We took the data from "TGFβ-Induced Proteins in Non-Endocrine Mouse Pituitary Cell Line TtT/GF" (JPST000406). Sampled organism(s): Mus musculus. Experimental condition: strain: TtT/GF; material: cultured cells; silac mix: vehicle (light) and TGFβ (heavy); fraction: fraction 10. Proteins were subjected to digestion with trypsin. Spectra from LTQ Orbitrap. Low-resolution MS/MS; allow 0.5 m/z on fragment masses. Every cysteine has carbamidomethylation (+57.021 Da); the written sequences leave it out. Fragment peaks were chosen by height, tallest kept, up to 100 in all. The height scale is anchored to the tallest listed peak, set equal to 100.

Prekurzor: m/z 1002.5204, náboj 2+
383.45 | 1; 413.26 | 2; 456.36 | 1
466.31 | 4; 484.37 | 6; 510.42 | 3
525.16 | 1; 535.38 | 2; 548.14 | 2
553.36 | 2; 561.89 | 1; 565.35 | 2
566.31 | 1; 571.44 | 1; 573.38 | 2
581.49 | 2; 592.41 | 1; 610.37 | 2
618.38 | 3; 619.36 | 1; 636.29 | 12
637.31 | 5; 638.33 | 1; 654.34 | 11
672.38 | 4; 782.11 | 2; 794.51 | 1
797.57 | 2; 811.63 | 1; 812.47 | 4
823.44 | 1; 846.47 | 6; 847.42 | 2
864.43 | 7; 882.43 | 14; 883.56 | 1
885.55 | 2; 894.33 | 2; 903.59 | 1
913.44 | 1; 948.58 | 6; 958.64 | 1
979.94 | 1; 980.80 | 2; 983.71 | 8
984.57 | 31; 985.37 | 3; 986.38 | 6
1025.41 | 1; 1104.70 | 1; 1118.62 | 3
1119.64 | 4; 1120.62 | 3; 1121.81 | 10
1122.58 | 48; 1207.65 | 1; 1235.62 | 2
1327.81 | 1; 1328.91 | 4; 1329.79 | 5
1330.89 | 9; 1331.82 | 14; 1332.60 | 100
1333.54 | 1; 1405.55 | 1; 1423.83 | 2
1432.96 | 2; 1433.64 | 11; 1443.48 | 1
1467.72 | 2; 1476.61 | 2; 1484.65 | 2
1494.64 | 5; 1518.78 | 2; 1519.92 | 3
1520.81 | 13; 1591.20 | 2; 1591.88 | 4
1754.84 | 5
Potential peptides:
* TPTLASTPIPPMSEAPYPK[+6.0201] (almost certain)
Modifications: a heavy SILAC label on K19
Elemental formula: C85[13C]6H144N20O28S
Bond coverage: 8 of 18
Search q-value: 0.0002
Measured neutral mass: 2003.026 Da
Fragment matches: 466.31: b(5)-H2O, 484.37: b(5), 510.42: y(4), 553.36: b(6)-H2O, 581.49: y(5), 618.38: y(11)++, 654.34: b(7)-H2O, 672.38: b(7), 864.43: b(9)-H2O, 882.43: b(9), 883.56: b(9) 13C, 1122.58: y(10), 1235.62: y(11), 1332.60: y(12), 1333.54: y(12) 13C, 1423.83: b(14), 1433.64: y(13), 1494.64: b(15), 1520.81: y(14), 1754.84: b(17)